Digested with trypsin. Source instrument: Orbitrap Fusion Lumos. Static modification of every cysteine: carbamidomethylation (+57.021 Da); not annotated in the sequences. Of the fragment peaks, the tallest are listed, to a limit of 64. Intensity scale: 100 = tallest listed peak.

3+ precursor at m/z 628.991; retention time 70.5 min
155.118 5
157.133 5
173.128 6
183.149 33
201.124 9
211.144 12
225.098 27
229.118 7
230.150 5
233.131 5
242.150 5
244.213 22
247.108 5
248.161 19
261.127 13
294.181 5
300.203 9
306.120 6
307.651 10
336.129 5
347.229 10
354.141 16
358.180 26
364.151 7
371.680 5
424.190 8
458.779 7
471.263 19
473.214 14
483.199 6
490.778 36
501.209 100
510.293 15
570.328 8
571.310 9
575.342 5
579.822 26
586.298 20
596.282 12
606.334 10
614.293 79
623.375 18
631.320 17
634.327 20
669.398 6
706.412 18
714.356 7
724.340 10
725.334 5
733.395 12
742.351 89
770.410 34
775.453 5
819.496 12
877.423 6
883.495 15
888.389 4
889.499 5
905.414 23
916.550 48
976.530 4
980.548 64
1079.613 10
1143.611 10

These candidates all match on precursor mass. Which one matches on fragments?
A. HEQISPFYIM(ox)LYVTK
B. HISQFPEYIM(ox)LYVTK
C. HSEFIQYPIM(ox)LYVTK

Answer: C
How many b and y ions does each candidate match? 6 for A, 6 for B and 17 for C.

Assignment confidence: 99%
Matched peaks: int(VT-CO) 173.128 | int(PI-CO) 183.149 | int(VT) 201.124 | int(PI) 211.144 | b2 225.098 | y2-H2O 230.150 | int(IM(ox)-CO) 233.131 | int(IQ) 242.150 | y2 248.161 | int(IM(ox)) 261.127 | b5(2+) 307.651 | b3-H2O 336.129 | y3 347.229 | b3 354.141 | int(PIM(ox)) 358.180 | int(SEF) 364.151 | b6(2+) 371.680 | int(M(ox)LY) 424.190 | y8-CH4SO(2+) 458.779 | int(PIM(ox)L) 471.263 | a4 473.214 | b4-H2O 483.199 | y8(2+) 490.778 | b4 501.209 | y4 510.293 | a5 586.298 | b5-H2O 596.282 | b5 614.293 | y5 623.375 | int(PIM(ox)LY) 634.327 | y6-CH4SO 706.412 | a6 714.356 | b6-H2O 724.340 | int(PIM(ox)LYV) 733.395 | b6 742.351 | y6 770.410 | y7-CH4SO 819.496 | a7 877.423 | y7 883.495 | b7-NH3 888.389 | b7 905.414 | y8-CH4SO 916.550 | y8 980.548 | y9-CH4SO 1079.613 | y9 1143.611